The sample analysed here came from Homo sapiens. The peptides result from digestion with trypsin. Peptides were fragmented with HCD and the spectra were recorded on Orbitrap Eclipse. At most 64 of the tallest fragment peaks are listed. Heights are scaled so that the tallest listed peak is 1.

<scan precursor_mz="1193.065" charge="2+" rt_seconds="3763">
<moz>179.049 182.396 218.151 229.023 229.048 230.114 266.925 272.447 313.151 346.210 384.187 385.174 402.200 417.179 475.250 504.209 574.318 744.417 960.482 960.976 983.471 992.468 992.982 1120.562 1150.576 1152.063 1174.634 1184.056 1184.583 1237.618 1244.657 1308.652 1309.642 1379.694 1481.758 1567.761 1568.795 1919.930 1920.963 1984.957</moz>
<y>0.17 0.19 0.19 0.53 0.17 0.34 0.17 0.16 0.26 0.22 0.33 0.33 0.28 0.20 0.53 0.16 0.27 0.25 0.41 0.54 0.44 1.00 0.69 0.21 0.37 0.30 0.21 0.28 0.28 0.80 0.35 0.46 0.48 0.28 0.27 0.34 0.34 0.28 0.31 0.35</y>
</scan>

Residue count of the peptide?
Number of residues: 24.

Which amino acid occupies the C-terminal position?
Lysine, i.e. K.

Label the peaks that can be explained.
y2 = 218.151; b2 = 230.114; b3-18 = 313.151; y3 = 346.210; b4-18 = 384.187; b4-17 = 385.174; b4 = 402.200; internal PATM(+15.99) = 417.179; y4 = 475.250; y5 = 574.318; y7 = 744.417; y20-64^2 = 960.482; y20-64^2 M+1 = 960.976; y20-18^2 = 983.471; y20^2 = 992.468; y11 = 1150.576; parent-18^2 = 1184.056; y12 = 1237.618; y13-64 = 1244.657; y13 = 1308.652; y14 = 1379.694; y16 = 1567.761

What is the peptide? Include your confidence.
* QTTAPATM(+15.99)STAASGTTM(+15.99)GLVEQAK - confident, 99%